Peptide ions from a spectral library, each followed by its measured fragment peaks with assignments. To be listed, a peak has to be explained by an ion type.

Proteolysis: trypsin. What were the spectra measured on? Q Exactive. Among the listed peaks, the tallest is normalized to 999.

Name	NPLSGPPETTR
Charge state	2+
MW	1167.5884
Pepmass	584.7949
m/z 175.1180; rel_int 519; label y1
m/z 212.1018; rel_int 257; label b2
m/z 307.1746; rel_int 113; label b3-H2O
m/z 308.1586; rel_int 348; label b3-NH3
m/z 325.1856; rel_int 271; label b3
m/z 700.3612; rel_int 523; label y6
m/z 757.3793; rel_int 634; label y7
m/z 844.4125; rel_int 999; label y8
$$$$
Certainty: 90%

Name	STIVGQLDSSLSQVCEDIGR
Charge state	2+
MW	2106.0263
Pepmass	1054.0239
m/z 175.1174; rel_int 264; label y1
m/z 185.1633; rel_int 104; label int. IV-CO
m/z 186.0856; rel_int 209; label int. GQ
m/z 201.1216; rel_int 211; label int. SL
m/z 213.1581; rel_int 95; label int. IV
m/z 229.1164; rel_int 278; label int. LD
m/z 232.1380; rel_int 210; label y2
m/z 242.1478; rel_int 104; label int. QL
m/z 284.1584; rel_int 999; label b3-H2O
m/z 285.1552; rel_int 445; label int. VGQ
m/z 299.1679; rel_int 196; label int. GQL
m/z 302.1692; rel_int 494; label b3
m/z 345.2215; rel_int 511; label y3
m/z 398.2359; rel_int 197; label int. IVGQ
m/z 401.2371; rel_int 101; label b4
m/z 460.2465; rel_int 95; label y4
m/z 589.2855; rel_int 93; label y5
m/z 692.2972; rel_int 401; label y6
m/z 791.3643; rel_int 238; label y7
m/z 919.4252; rel_int 297; label y8
m/z 1006.4526; rel_int 699; label y9
m/z 1119.5389; rel_int 267; label y10
m/z 1206.5818; rel_int 324; label y11
m/z 1293.6035; rel_int 539; label y12
m/z 1408.6260; rel_int 887; label y13
m/z 1521.7118; rel_int 752; label y14
m/z 1649.7655; rel_int 219; label y15
m/z 1706.8007; rel_int 733; label y16
$$$$
Certainty: 99%